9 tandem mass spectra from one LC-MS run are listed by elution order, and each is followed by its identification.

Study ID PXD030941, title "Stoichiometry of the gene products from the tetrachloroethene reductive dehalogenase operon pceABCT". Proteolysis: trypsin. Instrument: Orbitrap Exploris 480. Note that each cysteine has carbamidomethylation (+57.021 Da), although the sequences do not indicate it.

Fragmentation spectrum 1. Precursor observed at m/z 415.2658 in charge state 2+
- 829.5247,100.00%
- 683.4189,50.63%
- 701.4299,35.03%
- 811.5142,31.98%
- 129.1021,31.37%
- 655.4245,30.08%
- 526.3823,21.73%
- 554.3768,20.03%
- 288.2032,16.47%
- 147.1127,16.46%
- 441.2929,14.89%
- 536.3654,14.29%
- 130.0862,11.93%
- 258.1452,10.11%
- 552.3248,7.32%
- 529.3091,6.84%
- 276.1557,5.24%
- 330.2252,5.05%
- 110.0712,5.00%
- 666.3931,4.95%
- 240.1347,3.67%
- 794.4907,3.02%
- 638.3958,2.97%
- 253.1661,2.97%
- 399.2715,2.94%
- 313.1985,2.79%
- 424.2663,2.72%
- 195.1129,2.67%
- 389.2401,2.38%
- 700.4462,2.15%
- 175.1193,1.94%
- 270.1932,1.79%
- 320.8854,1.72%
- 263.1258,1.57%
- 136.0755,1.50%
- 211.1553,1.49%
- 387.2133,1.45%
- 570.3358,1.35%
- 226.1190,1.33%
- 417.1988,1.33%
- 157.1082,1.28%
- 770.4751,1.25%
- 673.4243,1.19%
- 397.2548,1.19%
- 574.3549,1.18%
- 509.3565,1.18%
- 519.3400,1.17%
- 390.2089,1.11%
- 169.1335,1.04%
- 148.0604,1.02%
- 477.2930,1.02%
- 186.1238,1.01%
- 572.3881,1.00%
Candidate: RVGKLEK
Confidence in the match: very high, 99%
Theoretical neutral mass: 828.5181 Da
Share of listed intensity explained: 69%
Order not shown by the fragments: none
Labelled peaks: 129.10 y1-18; 130.09 y1-17; 147.11 y1; 258.15 y2-18; 276.16 y2; 313.20 b3; 389.24 y3; 424.27 b4-17; 441.29 b4; 526.38 a5; 536.37 b5-18; 554.38 b5; 574.35 y5; 655.42 a6; 666.39 b6-17; 673.42 y6; 683.42 b6; 829.52 precursor

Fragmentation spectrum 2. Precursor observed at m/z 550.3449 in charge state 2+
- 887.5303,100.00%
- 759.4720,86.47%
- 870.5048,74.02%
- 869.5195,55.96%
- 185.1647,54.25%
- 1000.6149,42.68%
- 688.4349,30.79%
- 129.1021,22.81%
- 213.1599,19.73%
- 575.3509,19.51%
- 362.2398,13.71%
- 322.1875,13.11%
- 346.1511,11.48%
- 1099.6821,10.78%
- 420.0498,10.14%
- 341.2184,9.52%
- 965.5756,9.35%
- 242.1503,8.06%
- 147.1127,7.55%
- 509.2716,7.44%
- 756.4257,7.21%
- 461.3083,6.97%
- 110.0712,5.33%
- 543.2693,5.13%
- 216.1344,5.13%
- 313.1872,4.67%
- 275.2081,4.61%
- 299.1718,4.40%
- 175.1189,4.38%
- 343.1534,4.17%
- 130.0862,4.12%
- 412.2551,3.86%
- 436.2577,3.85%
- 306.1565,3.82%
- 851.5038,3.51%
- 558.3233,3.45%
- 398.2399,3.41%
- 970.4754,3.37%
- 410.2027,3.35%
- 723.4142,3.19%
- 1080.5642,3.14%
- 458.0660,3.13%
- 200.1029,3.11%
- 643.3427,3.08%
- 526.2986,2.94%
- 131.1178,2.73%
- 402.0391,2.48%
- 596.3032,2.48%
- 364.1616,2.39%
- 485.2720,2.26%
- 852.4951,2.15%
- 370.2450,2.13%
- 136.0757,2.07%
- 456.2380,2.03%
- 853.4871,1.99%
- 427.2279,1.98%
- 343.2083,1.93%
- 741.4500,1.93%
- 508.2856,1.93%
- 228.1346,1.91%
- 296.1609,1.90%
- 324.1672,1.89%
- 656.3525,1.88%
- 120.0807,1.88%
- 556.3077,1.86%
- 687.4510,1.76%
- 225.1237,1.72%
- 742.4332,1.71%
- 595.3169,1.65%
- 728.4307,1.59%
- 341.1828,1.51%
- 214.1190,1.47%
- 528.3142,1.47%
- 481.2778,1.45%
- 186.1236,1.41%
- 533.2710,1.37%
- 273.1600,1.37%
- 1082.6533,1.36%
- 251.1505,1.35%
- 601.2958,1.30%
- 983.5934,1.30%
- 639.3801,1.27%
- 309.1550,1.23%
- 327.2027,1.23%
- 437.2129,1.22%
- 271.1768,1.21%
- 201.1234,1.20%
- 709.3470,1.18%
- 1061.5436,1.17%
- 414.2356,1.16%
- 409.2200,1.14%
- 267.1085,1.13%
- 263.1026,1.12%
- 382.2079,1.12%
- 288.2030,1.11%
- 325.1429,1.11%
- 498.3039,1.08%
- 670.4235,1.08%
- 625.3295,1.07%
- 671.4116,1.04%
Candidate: VLQALNVSKK
Confidence in the match: very high, 99%
Theoretical neutral mass: 1098.6761 Da
Share of listed intensity explained: 77%
Order not shown by the fragments: none
Labelled peaks: 129.10 y1-18; 130.09 y1-17; 147.11 y1; 185.16 a2; 186.12 internal NV-28; 200.10 internal QA; 213.16 b2; 214.12 internal NV; 216.13 internal SK; 228.13 internal LN; 242.15 internal LQ; 275.21 y2; 299.17 internal ALN; 313.19 internal LQA; 327.20 internal LNV; 341.22 b3; 362.24 y3; 398.24 internal ALNV; 412.26 b4; 414.24 internal LNVS; 427.23 internal QALN; 461.31 y4; 558.32 y5-17; 575.35 y5; 639.38 b6; 670.42 y6-18; 671.41 y6-17; 688.43 y6; 759.47 y7; 869.52 y8-18; 870.50 y8-17; 887.53 y8; 983.59 y9-17; 1000.61 y9; 1099.68 precursor

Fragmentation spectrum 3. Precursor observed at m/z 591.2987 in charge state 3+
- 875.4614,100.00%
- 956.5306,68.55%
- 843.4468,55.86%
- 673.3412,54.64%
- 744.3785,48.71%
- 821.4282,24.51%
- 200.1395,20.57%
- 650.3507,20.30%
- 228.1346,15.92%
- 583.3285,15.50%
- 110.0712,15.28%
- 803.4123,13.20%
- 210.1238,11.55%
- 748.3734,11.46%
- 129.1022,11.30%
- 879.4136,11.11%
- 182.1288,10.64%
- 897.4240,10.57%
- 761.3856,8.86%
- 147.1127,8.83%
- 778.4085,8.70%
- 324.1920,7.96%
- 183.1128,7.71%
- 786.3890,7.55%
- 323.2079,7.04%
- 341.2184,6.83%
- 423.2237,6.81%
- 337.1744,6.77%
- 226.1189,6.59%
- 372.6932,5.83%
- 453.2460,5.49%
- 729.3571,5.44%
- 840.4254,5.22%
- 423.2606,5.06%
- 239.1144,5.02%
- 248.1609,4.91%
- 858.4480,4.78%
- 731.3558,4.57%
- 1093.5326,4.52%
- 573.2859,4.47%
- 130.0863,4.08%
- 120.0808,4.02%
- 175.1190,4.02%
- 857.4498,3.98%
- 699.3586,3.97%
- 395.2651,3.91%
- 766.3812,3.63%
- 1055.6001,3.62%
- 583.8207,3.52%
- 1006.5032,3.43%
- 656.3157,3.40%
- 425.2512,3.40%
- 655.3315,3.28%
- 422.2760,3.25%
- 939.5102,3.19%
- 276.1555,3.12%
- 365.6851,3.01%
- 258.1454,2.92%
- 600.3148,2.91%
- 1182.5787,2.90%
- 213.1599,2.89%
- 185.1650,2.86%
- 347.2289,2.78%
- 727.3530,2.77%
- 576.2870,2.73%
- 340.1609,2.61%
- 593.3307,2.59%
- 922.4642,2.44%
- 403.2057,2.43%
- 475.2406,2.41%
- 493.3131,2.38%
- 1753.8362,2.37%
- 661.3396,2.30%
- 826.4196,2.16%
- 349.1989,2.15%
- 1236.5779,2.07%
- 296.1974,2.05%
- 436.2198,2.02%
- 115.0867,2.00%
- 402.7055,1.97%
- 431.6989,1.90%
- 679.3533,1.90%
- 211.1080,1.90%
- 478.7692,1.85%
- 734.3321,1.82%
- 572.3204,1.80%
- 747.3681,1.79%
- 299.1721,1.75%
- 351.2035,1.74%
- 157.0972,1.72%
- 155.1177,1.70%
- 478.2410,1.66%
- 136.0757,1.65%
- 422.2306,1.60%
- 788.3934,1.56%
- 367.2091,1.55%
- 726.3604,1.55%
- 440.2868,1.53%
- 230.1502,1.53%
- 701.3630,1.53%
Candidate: HTKPSQSMPQGGIFEK
Confidence in the match: very high, 99%
Theoretical neutral mass: 1770.8723 Da
Share of listed intensity explained: 35%
Order not shown by the fragments: H1-T2, P4-Q6
Labelled peaks: 110.07 immonium H; 120.08 immonium F; 129.10 y1-18; 130.09 y1-17; 147.11 y1; 228.13 internal GGI; 239.11 b2; 258.15 y2-18; 276.16 y2; 340.16 internal PQGG; 349.20 b3-18; 367.21 b3; 423.22 y3; 453.25 internal PQGGI; 593.33 y5; 600.31 internal PQGGIF; 650.35 y6; 661.34 b6-18; 679.35 b6; 748.37 b7-18; 761.39 y7-17; 766.38 b7; 778.41 y7; 857.45 y8-18; 875.46 y8; 879.41 b8-18; 897.42 b8; 1006.50 y9; 1093.53 y10; 1236.58 b12

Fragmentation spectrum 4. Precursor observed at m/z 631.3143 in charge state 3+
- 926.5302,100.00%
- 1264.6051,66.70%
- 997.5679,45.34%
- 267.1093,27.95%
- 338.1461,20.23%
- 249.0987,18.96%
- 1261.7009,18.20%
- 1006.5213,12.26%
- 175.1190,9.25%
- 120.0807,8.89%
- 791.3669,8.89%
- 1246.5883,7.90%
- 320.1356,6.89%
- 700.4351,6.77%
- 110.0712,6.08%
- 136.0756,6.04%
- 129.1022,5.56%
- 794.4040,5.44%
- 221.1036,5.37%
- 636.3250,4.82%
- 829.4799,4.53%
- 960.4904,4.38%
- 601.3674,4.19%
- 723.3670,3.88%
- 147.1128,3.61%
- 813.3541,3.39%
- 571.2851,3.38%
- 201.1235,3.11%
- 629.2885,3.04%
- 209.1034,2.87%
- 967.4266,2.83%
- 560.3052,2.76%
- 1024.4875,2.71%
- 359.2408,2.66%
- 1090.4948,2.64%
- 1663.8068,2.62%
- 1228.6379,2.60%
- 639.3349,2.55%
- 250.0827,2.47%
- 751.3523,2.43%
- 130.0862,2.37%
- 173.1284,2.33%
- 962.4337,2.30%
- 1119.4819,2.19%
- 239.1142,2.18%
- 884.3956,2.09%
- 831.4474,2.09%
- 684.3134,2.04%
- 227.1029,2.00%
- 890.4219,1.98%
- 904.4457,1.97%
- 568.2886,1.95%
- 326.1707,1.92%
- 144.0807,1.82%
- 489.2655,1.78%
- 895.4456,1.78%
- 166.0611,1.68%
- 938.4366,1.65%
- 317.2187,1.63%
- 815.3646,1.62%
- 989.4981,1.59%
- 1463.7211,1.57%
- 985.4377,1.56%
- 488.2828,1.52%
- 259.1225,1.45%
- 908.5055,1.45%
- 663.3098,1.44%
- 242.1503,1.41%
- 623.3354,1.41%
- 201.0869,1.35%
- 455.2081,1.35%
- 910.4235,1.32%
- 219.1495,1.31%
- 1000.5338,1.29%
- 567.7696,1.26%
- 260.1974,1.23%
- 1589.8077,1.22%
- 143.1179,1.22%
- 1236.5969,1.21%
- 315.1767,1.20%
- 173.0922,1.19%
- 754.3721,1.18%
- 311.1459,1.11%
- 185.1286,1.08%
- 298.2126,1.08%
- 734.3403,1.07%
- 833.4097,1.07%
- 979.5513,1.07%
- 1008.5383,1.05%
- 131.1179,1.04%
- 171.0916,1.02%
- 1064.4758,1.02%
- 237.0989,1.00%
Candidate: HGLM[+15.9949]TQEATLAYAGDGLK
Confidence in the match: high, 90%
Theoretical neutral mass: 1890.9146 Da
Share of listed intensity explained: 10%
Order not shown by the fragments: H1-M4, T5-Q6, G14-D15
Labelled peaks: 110.07 immonium H; 129.10 y1-18; 130.09 y1-17; 136.08 immonium Y; 147.11 y1; 260.20 y2; 317.22 y3; 455.21 b4; 489.27 y5; 560.31 y6; 684.31 b6; 723.37 y7; 794.40 y8; 813.35 b7; 884.40 b8; 967.43 b9-18; 985.44 b9; 1008.54 y10

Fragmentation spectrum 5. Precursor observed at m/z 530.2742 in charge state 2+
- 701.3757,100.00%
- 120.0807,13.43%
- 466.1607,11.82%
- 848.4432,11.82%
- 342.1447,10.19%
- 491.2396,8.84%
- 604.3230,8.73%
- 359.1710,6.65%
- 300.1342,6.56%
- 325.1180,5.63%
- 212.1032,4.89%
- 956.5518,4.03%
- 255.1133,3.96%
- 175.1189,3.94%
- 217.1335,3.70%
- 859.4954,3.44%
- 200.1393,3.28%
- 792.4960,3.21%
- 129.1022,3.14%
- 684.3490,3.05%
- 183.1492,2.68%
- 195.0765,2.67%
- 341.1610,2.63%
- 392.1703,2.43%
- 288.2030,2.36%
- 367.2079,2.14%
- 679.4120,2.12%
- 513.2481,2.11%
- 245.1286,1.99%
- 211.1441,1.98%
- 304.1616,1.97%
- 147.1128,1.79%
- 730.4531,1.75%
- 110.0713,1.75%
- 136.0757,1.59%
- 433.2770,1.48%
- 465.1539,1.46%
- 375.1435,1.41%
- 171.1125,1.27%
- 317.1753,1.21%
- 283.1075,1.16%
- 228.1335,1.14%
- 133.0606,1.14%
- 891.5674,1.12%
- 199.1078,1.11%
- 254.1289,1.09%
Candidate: NPFPIVCGR
Confidence in the match: very high, 99%
Theoretical neutral mass: 1058.5331 Da
Share of listed intensity explained: 72%
Order not shown by the fragments: N1-P2, C7-G8
Labelled peaks: 120.08 immonium F; 175.12 y1; 183.15 internal PI-28; 195.08 b2-17; 211.14 internal PI; 212.10 b2; 217.13 internal PF-28; 245.13 internal PF; 341.16 b3-18; 342.14 b3-17; 359.17 b3; 375.14 y3-17; 392.17 y3; 491.24 y4; 604.32 y5; 684.35 y6-17; 701.38 y6; 848.44 y7
Further peaks fit a co-eluting peptide: NLAADGGTVLFVGTKK, 3+, precursor 530.97. Ions: 147.11 y1; 228.13 b2; 433.28 y4; 679.41 y6; 792.50 y7; 891.57 y8

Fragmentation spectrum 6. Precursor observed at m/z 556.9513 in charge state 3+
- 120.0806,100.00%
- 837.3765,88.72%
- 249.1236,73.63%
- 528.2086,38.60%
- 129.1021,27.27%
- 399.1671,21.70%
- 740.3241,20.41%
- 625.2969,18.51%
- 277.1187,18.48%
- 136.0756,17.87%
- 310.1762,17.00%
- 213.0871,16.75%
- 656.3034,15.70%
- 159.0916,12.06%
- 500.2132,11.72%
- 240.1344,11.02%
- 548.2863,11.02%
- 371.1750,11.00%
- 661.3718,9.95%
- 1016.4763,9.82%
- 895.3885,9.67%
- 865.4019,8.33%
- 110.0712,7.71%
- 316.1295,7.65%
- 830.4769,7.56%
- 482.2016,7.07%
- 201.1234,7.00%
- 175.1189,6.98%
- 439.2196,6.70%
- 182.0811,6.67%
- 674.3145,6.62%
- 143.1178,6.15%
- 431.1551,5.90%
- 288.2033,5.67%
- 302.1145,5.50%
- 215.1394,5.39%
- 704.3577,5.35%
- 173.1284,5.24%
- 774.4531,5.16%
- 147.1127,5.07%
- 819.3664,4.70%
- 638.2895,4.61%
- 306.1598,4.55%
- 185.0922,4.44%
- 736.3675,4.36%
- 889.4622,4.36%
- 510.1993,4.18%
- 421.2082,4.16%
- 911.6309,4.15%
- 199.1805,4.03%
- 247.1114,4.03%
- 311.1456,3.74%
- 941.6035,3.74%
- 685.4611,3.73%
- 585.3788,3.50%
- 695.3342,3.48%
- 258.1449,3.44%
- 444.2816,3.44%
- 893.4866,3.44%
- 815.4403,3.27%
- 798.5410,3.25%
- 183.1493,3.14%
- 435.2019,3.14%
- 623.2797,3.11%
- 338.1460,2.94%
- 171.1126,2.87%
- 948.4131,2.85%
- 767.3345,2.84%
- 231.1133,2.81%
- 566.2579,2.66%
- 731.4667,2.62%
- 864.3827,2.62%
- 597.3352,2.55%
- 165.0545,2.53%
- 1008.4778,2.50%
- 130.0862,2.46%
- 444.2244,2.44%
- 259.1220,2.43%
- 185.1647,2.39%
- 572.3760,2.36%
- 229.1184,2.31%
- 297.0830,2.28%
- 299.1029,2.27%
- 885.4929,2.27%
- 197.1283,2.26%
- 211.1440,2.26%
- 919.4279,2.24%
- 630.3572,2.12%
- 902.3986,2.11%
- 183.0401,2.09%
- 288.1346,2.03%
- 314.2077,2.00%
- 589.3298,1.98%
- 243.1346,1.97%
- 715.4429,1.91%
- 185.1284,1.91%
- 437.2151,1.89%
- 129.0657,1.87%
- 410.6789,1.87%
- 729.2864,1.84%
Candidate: KHGEDAEQLILEMR
Confidence in the match: high, 90%
Theoretical neutral mass: 1667.8301 Da
Share of listed intensity explained: 8%
Order not shown by the fragments: K1-A6
Labelled peaks: 110.07 immonium H; 175.12 y1; 306.16 y2; 435.20 y3; 548.29 y4; 638.29 b6; 661.37 y5; 767.33 b7; 774.45 y6; 885.49 y7-17; 895.39 b8; 1008.48 b9

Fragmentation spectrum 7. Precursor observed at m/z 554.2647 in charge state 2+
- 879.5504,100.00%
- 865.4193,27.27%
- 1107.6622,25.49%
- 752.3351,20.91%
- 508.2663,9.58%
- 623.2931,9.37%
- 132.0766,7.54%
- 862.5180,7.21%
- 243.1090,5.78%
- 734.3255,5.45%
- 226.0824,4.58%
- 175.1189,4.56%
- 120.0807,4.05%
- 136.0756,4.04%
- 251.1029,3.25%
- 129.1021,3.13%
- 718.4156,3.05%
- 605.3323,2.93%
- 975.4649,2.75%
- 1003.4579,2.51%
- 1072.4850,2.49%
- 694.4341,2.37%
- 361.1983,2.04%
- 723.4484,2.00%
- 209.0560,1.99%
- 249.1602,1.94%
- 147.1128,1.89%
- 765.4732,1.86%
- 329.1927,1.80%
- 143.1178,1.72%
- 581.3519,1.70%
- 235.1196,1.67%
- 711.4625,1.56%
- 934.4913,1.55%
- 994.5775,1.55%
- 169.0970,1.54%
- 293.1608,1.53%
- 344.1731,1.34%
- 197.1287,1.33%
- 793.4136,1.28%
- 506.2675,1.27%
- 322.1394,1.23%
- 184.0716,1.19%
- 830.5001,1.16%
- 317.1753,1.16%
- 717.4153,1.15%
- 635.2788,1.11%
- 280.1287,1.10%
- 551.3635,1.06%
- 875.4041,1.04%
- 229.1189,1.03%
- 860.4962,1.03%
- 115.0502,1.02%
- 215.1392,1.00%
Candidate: NQLEDFWR
Confidence in the match: very high, 99%
Theoretical neutral mass: 1106.5145 Da
Share of listed intensity explained: 32%
Order not shown by the fragments: N1-Q2
Labelled peaks: 120.08 immonium F; 175.12 y1; 226.08 b2-17; 243.11 b2; 344.17 y2-17; 361.20 y2; 508.27 y3; 623.29 y4; 734.33 y5-18; 752.34 y5; 865.42 y6; 975.46 y7-18

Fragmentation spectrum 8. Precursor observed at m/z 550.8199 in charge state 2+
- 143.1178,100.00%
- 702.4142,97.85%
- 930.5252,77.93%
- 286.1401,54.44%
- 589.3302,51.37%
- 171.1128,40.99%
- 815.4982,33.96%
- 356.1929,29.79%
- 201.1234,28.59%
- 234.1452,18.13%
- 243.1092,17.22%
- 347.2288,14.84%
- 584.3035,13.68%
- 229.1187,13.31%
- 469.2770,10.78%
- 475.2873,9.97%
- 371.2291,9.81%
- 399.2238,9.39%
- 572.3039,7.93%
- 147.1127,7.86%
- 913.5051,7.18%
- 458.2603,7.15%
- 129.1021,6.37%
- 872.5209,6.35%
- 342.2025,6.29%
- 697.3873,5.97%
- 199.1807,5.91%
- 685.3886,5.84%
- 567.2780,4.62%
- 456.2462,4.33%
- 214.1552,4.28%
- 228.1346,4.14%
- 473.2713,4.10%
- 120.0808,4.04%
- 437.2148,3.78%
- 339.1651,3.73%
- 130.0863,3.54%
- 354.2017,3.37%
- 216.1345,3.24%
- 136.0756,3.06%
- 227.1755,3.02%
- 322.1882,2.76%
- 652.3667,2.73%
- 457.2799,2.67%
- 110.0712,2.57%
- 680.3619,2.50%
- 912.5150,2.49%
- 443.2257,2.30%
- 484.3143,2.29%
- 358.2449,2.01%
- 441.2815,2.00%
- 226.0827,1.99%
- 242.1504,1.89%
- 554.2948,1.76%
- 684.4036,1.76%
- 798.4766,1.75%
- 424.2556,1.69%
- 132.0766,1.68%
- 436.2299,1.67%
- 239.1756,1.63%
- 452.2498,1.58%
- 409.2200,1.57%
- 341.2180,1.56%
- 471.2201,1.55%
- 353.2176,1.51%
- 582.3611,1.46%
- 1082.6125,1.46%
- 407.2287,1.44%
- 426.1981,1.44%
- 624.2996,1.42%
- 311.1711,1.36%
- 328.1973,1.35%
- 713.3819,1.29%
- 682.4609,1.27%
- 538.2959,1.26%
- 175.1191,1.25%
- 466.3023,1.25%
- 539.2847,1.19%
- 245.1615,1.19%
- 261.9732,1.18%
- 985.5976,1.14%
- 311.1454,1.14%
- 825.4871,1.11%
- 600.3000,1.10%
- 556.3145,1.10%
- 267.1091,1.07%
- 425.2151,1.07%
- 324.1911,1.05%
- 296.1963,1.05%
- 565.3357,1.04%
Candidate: GLDILNQISK
Confidence in the match: very high, 99%
Theoretical neutral mass: 1099.6237 Da
Share of listed intensity explained: 86%
Order not shown by the fragments: G1-L2
Labelled peaks: 129.10 y1-18; 130.09 y1-17; 143.12 a2; 147.11 y1; 171.11 b2; 199.18 internal IL-28; 201.12 internal IS; 214.16 internal QI-28; 216.13 y2-18; 227.18 internal IL; 228.13 internal LN; 229.12 internal LD; 234.15 y2; 242.15 internal QI; 243.11 internal NQ; 286.14 b3; 341.22 internal ILN; 342.20 internal LDI; 347.23 y3; 356.19 internal LNQ; 371.23 a4; 399.22 b4; 443.23 internal NQIS; 456.25 internal DILN; 457.28 y4-18; 458.26 y4-17; 469.28 internal ILNQ; 475.29 y4; 572.30 y5-17; 589.33 y5; 684.40 y6-18; 685.39 y6-17; 702.41 y6; 798.48 y7-17; 815.50 y7; 912.52 y8-18; 913.51 y8-17; 930.53 y8

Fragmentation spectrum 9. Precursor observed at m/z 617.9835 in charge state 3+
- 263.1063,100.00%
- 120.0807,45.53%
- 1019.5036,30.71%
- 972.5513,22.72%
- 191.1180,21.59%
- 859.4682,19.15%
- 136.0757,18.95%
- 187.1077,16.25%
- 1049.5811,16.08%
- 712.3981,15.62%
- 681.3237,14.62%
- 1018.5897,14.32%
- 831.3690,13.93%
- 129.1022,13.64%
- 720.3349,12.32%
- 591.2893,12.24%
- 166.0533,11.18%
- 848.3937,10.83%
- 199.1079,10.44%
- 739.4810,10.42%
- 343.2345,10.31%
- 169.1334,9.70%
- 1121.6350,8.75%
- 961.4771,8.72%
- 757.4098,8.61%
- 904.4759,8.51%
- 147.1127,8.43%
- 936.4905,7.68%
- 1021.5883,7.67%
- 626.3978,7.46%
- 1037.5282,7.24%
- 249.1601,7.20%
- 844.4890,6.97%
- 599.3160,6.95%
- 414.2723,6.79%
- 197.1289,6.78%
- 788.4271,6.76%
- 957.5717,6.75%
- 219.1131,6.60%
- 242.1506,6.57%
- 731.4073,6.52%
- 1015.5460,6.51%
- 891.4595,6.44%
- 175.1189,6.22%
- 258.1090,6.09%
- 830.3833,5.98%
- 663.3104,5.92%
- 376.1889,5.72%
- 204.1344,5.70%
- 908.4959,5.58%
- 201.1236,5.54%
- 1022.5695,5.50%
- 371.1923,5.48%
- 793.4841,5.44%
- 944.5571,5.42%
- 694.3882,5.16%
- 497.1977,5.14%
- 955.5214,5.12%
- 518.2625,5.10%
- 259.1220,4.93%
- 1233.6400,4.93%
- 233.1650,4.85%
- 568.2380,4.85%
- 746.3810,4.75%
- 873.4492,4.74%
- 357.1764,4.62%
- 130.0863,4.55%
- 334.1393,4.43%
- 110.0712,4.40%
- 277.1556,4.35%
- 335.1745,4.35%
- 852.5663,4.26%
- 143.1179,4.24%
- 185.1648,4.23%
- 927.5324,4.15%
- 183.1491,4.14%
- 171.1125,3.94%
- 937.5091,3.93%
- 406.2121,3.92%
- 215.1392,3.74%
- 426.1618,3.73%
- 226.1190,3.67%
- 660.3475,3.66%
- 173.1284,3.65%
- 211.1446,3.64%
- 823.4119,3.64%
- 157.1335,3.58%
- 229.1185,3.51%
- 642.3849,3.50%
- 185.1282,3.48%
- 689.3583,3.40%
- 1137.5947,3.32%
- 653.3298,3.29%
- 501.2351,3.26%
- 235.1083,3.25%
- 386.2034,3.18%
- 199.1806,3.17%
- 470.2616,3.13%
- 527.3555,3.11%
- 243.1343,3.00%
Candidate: QEIFYPLIQEGQAMGK
Confidence in the match: very high, 99%
Theoretical neutral mass: 1850.9237 Da
Share of listed intensity explained: 28%
Order not shown by the fragments: Q1-E2, P6-L7, G11-Q12
Labelled peaks: 120.08 immonium F; 129.10 y1-18; 130.09 y1-17; 136.08 immonium Y; 147.11 y1; 187.11 y2-17; 204.13 y2; 258.11 b2; 335.17 y3; 371.19 b3; 406.21 y4; 501.24 b4-17; 518.26 b4; 591.29 y6; 653.33 a5; 663.31 b5-18; 681.32 b5; 720.33 y7; 830.38 y8-18; 831.37 y8-17; 848.39 y8; 873.45 b7-18; 891.46 b7; 961.48 y9